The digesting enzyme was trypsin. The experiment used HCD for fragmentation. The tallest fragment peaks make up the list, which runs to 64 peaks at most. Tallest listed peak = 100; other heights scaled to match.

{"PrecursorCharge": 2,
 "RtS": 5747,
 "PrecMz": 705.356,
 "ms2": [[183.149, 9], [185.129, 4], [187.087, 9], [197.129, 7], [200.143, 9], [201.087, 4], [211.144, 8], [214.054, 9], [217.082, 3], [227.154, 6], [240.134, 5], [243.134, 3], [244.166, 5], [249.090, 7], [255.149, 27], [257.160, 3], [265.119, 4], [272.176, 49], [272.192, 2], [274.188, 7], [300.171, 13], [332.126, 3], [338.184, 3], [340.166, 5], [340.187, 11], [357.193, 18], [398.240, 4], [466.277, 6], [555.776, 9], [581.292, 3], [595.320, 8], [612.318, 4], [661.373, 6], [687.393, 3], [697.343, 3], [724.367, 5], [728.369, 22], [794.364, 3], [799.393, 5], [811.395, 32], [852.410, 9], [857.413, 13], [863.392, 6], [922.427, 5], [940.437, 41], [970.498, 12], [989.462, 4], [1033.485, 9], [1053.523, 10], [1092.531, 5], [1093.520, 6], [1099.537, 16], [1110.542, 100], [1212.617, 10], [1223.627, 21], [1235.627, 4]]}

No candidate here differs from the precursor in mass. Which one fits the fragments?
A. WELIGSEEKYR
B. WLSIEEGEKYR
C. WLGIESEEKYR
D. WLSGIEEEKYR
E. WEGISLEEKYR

C: WLGIESEEKYR. Matched fragment ions of the b and y series: 7 for A, 8 for B, 13 for C, 9 for D and 6 for E.

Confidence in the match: 0.99
Peak labels: y2 = 338.184, y3 = 466.277, y4 = 595.320, y5 = 724.367, y6 = 811.395, y7 = 940.437, y8 = 1053.523, y9 = 1110.542, y9++ = 555.776, y10 = 1223.627, y10++ = 612.318, b2 = 300.171, b3 = 357.193, y6-NH3 = 794.364, y7-H2O = 922.427, y9-H2O = 1092.531, y9-NH3 = 1093.520, a2 = 272.176, ES internal = 217.082, IE internal = 243.134
Looks chimeric with: VPLEIEPNEVNR/2 at m/z 704.87, with b2 = 197.129, y6 = 728.369, y7 = 857.413, y8 = 970.498, y9 = 1099.537, y10 = 1212.617